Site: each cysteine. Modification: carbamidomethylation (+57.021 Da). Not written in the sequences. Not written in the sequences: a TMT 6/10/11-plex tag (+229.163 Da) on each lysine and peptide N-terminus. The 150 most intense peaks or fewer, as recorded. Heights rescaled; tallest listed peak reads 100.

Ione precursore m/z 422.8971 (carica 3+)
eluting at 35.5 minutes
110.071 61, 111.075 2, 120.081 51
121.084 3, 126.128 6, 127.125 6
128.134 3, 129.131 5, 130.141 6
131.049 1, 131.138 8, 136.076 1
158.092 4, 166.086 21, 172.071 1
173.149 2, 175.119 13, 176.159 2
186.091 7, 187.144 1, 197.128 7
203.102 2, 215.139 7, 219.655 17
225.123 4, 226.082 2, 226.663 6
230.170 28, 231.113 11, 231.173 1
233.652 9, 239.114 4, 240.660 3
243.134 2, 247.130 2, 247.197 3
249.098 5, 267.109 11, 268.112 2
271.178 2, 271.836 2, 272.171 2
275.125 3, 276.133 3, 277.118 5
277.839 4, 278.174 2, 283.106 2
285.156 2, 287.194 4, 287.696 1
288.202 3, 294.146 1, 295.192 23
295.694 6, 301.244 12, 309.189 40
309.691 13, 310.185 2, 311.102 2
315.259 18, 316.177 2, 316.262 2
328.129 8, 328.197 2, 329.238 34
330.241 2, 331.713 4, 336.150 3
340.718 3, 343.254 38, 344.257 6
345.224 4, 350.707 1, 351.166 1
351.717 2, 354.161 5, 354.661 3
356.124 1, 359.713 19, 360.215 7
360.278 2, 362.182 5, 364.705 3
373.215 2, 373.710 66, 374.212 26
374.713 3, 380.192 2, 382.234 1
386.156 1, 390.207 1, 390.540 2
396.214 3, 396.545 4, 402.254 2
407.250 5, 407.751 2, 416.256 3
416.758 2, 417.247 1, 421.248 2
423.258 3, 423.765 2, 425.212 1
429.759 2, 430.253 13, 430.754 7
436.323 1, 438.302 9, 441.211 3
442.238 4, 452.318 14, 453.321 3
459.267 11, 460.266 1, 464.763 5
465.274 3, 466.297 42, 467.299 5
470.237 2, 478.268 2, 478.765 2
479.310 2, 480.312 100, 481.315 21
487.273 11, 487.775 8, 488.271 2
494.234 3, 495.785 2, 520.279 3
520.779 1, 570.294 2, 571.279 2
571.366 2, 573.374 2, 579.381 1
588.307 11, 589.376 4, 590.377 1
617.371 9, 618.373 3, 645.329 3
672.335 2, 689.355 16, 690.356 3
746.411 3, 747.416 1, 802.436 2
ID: IHHELNQF
Reliability: 98%
PTMs: only the fixed ones
Elemental formula: C55[13C]4H88N15[15N]O15
Precursor error: -2.0 ppm
Share of listed intensity explained: 61%
Bond coverage: 7 of 7
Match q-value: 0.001
Neutral mass: 1265.669 Da
Termini: one end was not made by the enzyme
Residues the ladder does not order: none
Ion assignments:
ion	m/z
imm H	110.071
imm H M+1	111.075
imm F	120.081
imm F M+1	121.084
reporter ion	126.128
reporter ion	127.125
reporter ion	128.134
reporter ion	129.131
reporter ion	130.141
reporter ion	131.138
y1	166.086
internal EL-CO	215.139
internal EL-H2O	225.123
cleaved tag	230.170
cleaved tag M+1	231.173
internal HE-CO	239.114
b2++	240.660
internal EL	243.134
internal HH-CO	247.130
internal HE-H2O	249.098
internal HE	267.109
internal HE M+1	268.112
internal HH	275.125
y2-H2O	276.133
y2-NH3	277.118
y2	294.146
b3++	309.189
b3++ M+1	309.691
a1	315.259
a1 M+1	316.262
b1	343.254
b1 M+1	344.257
internal HEL-H2O	362.182
b4-H2O++	364.705
b4++	373.710
b4++ M+1	374.212
b4++ M+2	374.713
internal HEL	380.192
b5-H2O++	421.248
b5++	430.253
b5++ M+1	430.754
a2	452.318
a2 M+1	453.321
b6-H2O++	478.268
b2	480.312
b2 M+1	481.315
b6++	487.273
b6++ M+1	487.775
internal HELN	494.234
a3	589.376
a3 M+1	590.377
b3	617.371
b3 M+1	618.373
b4	746.411
b4 M+1	747.416

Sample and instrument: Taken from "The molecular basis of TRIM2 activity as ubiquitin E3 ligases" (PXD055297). The study's record names Homo sapiens and Mus musculus. Sample details: method: TMT isobaric labelling, high pH reversed-phase fractionation, nanoLC-MS/MS DDA; fraction: fraction 10. The proteins were cleaved with trypsin. Fragmentation: HCD.